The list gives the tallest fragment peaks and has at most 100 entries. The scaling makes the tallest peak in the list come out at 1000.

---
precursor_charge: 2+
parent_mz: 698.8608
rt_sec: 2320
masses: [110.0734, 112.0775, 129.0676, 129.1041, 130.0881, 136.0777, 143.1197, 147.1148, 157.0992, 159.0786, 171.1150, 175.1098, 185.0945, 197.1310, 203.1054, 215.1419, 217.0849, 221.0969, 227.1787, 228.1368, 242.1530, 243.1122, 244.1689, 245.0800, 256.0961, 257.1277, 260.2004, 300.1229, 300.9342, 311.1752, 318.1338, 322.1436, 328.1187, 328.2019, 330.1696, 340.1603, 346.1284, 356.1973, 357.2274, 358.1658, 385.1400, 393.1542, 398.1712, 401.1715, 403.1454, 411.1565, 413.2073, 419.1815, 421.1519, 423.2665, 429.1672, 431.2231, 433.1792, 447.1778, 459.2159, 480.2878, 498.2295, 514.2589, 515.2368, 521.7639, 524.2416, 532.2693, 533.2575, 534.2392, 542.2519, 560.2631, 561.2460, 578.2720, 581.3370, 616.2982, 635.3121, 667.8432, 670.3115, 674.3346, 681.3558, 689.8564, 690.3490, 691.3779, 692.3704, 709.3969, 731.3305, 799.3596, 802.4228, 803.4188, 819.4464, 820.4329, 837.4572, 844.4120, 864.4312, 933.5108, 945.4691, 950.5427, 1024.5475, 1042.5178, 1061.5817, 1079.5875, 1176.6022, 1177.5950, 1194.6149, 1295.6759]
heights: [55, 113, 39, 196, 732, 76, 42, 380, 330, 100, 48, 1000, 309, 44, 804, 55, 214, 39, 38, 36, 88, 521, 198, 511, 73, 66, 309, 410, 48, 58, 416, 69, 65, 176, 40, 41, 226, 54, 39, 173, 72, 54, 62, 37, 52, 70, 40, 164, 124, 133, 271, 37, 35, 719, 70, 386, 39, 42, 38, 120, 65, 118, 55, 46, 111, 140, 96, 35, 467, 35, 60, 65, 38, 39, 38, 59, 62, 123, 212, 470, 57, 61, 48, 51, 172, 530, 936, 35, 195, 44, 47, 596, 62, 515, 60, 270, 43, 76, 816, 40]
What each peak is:
175.1098 a2
837.4572 y7
1194.6149 y10
203.1054 b2
130.0881 y1-NH3
447.1778 b4
950.5427 y8
820.4329 y7-NH3
245.0800 int. DE
709.3969 y6
581.3370 y5
318.1338 b3
300.1229 b3-H2O
480.2878 y4
147.1148 y1
185.0945 b2-H2O
260.2004 y2
429.1672 b4-H2O
1079.5875 y9
346.1284 int. TDE
217.0849 int. TD
692.3704 y6-NH3
129.1041 y1-H2O
358.1658 int. DEI
819.4464 y7-H2O
419.1815 a4
560.2631 b5
423.2665 y3
532.2693 a5
542.2519 b5-H2O
159.0786 int. TG
242.1530 int. IQ
1177.5950 y10-NH3
136.0777 imm(Y)
459.2159 int. TDEI
322.1436 int. TGY
257.1277 int. QQ
328.1187 int. TDE-H2O
690.3490 prec-NH3(2+)
799.3596 b7-NH3
1061.5817 y9-H2O
689.8564 prec-H2O(2+)
933.5108 y8-NH3
1176.6022 y10-H2O
1295.6759 y11
221.0969 int. GY
670.3115 b6-H2O
Best hit: TTDEIQQTGYLK
Probability correct: 99%
Molecular formula: C60H97N15O23 | Calculated mass: 1395.6882 Da | Mass error: +13.5 ppm | Share of listed intensity explained: 74% | Bonds covered: 11 of 11 | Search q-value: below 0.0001 | From protein: Beta-ketoacyl-[acyl-carrier-protein] synthase III (fabH, A0A2R7ZZJ5) | Location: 203-214 | Measured neutral mass: 1395.707 Da | Residues whose order the peaks leave open: none

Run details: Sample details: material: bacterial cells; medium: meat simulation medium; time: exponential growth phase. The digest was prepared with trypsin. Spectra were recorded on Q Exactive HF-X using HCD fragmentation.